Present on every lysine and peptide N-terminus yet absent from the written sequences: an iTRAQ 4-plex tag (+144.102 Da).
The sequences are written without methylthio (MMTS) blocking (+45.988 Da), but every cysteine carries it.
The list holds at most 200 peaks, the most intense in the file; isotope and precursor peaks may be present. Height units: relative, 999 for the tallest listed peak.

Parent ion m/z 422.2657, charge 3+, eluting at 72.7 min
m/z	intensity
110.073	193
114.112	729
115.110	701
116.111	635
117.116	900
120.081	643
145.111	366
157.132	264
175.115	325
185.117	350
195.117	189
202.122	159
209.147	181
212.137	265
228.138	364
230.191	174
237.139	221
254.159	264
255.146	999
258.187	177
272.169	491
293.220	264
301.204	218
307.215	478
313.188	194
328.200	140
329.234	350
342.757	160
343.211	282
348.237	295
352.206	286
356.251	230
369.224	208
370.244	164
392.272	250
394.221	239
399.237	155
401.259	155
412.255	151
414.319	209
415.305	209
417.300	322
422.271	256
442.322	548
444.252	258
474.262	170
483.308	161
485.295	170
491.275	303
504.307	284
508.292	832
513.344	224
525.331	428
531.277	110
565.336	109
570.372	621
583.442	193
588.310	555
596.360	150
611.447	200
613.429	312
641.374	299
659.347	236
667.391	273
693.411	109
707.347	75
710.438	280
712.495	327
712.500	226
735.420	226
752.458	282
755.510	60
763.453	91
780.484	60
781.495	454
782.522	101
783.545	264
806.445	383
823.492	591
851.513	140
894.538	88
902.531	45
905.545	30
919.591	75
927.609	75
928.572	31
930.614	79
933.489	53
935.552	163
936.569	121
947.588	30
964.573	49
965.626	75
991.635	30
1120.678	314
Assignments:
y2 +PR 272.169
y4 +PR 525.331
y7 +GAV 752.458
y8 +A 823.492
y8++ 412.255
y9 +L 936.569
y10++ +A 504.307
b2 +LA 329.234
b3 +L 442.322
b4 +A 513.344
b5 +G 570.372
y2-NH3 255.146
y4-NH3 508.292
y7-NH3 735.420
a3 414.319
prec+++ 422.271
int. ALAG 313.188
tag ion 145.111
tag reporter 114.112
tag reporter 115.110
tag reporter 116.111
tag reporter 117.116
Rank 1: LALAGAVPRPR, probability 0.99
Mods: only the fixed ones; Chemical formula: C54[13C]3H101N18[15N]O13; Precursor mass error: -11.4 ppm; Intensity explained: 40%; Cleavages seen: 7 of 10; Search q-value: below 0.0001; Protein match: Phosphoglucosamine mutase (glmM, B7J7U8); Position in protein: 443-453; Measured neutral mass: 1263.775 Da; Stretches of unproven order: A6-V7, P8-R9, P10-R11

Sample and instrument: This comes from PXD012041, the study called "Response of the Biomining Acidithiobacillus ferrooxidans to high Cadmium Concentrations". In terms of species, the sample is from Acidithiobacillus ferrooxidans ATCC 53993. Protein digestion was performed with trypsin. Acquisition was done on TripleTOF 5600.